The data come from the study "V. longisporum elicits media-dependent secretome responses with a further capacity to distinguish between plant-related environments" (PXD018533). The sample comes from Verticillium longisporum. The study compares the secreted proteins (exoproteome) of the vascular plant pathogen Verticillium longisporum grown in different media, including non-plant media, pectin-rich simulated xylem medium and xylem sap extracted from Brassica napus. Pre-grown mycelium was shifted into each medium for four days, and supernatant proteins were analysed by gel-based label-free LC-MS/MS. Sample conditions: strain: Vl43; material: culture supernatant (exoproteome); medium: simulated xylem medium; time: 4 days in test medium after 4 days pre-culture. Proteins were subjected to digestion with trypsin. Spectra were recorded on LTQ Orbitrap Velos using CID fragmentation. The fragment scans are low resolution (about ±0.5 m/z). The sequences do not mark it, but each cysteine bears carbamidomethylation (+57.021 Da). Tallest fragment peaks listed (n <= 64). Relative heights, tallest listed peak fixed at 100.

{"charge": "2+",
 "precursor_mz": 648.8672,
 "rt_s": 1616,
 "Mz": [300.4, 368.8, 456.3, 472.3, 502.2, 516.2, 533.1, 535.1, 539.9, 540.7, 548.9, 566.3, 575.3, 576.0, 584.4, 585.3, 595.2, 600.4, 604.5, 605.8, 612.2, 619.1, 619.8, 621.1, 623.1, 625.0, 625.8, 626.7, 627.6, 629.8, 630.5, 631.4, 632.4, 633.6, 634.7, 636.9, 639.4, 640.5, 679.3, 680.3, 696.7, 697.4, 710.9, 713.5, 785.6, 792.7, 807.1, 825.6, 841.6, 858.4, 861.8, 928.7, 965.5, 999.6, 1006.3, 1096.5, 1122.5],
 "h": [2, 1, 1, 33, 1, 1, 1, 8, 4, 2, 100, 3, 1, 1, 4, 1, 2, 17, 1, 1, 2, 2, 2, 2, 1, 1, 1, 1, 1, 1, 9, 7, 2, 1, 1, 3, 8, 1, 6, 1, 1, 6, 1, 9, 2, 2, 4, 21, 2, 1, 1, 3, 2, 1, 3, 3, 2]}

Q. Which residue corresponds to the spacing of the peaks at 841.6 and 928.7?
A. The gap comes to 87.1. The residue that fits is serine (S), residue mass 87.0.

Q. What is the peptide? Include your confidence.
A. SLPASQIQPTVR - 99%

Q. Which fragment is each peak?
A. y4 472.3; y10-18(2+) 539.9; y10(2+) 548.9; b6-18 566.3; b6 584.4; b6 13C 585.3; y5 600.4; prec-18(2+) 639.4; b7-18 679.3; b7-18 13C 680.3; b7 697.4; y6 713.5; b8 825.6; y7 841.6; y8 928.7

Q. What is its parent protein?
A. Peptidase M14 domain-containing protein (BN1723_004114, A0A0G4MMH4), residues 434 to 445 (shared; other genes: 3).

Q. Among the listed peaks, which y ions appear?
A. y4, y5, y6, y7, y8 and y10.

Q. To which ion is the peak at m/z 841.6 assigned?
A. Identity of m/z 841.6: y7 - the last 7 residues (QIQPTVR), charge 1+.

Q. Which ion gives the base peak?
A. The ion y10(2+) accounts for m/z 548.9: the last 10 residues (PASQIQPTVR), charge 2+.